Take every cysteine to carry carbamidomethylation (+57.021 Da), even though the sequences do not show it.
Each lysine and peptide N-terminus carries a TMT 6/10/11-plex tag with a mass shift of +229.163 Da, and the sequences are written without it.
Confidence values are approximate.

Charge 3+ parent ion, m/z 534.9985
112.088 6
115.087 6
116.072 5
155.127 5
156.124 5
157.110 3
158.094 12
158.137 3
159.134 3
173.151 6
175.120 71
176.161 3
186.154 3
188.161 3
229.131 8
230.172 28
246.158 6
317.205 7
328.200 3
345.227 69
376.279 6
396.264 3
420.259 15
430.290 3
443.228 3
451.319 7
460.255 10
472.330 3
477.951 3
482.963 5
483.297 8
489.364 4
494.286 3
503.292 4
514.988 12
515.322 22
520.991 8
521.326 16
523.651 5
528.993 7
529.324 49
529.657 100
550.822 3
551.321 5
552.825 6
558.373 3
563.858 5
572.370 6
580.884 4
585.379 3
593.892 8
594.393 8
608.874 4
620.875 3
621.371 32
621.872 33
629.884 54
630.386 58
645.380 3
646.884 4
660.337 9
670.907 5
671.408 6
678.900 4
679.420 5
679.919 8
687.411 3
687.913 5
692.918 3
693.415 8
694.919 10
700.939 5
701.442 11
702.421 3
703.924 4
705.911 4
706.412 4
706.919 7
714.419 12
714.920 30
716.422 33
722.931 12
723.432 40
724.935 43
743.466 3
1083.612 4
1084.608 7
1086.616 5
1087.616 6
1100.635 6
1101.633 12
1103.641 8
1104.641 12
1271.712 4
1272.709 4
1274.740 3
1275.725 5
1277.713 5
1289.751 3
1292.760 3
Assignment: SLKRAEDVAR
Posterior probability: 99%
Molecular formula: C63[13C]8H125N19[15N]2O20
Calculated mass: 1601.9619 Da
Intensity explained: 44%
Protein match: Small ribosomal subunit protein uS5 (rpsE, B8G1Y3)
Peak assignments:
175.12,y1
246.16,y2
345.23,y3
460.26,y4
660.34,y6
317.21,b1
430.29,b2
472.33,b4²⁺
572.37,b6²⁺
629.88,b7²⁺
679.42,b8²⁺
157.11,y1-H2O
158.09,y1-NH3
229.13,y2-NH3
328.20,y3-NH3
443.23,y4-NH3
563.86,b6-NH3²⁺
620.88,b7-H2O²⁺
621.37,b7-NH3²⁺
670.91,b8-NH3²⁺
528.99,prec-H2O³⁺
529.32,prec-NH3³⁺
112.09,imm. R-NH3
230.17,whole tag
621.87,b7-NH3²⁺ 13C
630.39,b7²⁺ 13C
671.41,b8-NH3²⁺ 13C
679.92,b8²⁺ 13C

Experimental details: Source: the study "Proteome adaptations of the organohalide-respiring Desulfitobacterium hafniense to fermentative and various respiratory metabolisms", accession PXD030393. Biological source: Desulfitobacterium hafniense DCB-2. Conditions of this sample: strain: DCB-2; material: cells; extract: OFF-Gel peptide fraction; fraction: 12. Protease: trypsin. Instrument used: Orbitrap Fusion Lumos. Fragmentation used: HCD.